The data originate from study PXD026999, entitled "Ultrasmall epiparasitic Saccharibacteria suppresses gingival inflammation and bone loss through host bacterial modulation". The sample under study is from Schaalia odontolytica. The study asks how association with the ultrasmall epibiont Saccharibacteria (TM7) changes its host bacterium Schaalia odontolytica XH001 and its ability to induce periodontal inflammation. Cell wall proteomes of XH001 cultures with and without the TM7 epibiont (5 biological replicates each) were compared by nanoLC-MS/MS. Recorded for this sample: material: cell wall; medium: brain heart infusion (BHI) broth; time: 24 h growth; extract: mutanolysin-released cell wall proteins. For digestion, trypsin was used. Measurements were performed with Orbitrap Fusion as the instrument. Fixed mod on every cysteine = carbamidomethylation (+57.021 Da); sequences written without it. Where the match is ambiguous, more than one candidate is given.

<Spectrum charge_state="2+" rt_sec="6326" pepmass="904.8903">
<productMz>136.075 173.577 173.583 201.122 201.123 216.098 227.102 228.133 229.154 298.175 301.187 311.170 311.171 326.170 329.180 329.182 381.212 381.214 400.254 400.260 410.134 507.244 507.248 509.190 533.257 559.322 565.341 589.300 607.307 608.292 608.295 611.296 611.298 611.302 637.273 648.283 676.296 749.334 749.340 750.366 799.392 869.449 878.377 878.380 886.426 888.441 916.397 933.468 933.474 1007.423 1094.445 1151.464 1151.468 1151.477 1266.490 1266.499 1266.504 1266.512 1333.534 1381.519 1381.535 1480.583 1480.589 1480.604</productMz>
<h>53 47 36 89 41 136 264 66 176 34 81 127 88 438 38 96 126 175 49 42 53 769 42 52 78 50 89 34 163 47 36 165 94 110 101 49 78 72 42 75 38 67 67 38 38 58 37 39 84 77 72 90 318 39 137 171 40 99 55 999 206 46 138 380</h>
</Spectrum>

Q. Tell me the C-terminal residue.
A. It is lysine (K).

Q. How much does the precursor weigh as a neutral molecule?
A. 1807.766 Da [(m/z − 1.00728) × 2].

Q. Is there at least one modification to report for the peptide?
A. None to report.

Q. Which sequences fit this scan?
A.
* AGSIVDDGSEETDEEQK [99%]

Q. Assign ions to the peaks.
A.
m/z 216.098: b3
m/z 301.187: a4
m/z 311.171: b4-H2O
m/z 329.182: b4
m/z 533.257: y4
m/z 648.283: y5
m/z 749.334: y6
m/z 878.377: y7
m/z 1007.423: y8
m/z 1094.445: y9
m/z 1151.468: y10
m/z 1266.499: y11
m/z 1381.519: y12
m/z 1480.589: y13

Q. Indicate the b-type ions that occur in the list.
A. b3 and b4.

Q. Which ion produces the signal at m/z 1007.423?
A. The peak at m/z 1007.423 is the ion y8, which here means the last 8 residues (EETDEEQK), charge 1+.

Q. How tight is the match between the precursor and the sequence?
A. Referenced to the computed m/z of 904.8871, the error is +3.6 ppm.